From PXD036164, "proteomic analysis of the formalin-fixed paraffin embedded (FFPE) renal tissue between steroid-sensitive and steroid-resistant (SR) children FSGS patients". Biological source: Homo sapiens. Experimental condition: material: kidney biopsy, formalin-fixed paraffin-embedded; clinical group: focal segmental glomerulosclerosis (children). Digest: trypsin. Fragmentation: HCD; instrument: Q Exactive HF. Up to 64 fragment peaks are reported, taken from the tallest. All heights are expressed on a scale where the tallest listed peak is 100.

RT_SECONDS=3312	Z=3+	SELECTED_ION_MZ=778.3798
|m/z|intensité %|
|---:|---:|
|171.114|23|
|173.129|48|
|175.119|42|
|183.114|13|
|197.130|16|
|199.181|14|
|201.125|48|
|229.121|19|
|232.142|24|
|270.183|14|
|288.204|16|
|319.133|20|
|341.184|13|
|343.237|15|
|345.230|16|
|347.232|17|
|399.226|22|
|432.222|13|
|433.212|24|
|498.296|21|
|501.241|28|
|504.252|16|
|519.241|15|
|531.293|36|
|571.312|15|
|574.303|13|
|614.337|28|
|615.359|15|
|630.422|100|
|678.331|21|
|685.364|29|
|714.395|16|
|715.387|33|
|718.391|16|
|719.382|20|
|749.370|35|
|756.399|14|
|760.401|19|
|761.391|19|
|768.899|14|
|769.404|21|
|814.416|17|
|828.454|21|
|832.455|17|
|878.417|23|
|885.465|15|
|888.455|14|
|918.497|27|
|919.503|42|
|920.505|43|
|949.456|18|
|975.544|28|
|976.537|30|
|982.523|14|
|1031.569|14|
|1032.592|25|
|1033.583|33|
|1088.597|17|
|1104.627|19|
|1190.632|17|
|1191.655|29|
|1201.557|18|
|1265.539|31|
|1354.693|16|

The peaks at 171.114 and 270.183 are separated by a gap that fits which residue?
Subtraction gives 99.069, which matches the residue mass of valine (V) (99.068).

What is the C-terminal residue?
Residue: arginine (R).

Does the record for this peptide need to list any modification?
Yes. Modification list: oxidation on M18.

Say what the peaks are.
175.119 -> y1; 232.142 -> y2; 345.230 -> y3; 531.293 -> y5; 678.331 -> y6; 749.370 -> y7; 878.417 -> y8; 949.456 -> y9; 1265.539 -> y13; 171.114 -> b2; 270.183 -> b3; 399.226 -> b4; 498.296 -> b5; 229.121 -> y4-NH3++; 685.364 -> y7-CH4SO; 814.416 -> y8-CH4SO; 1201.557 -> y13-CH4SO

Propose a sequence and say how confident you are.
{"GIVEVVWEGVGGSDAEAM(+15.99)GEIGR": "99%"}

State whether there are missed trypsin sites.
Count: 0.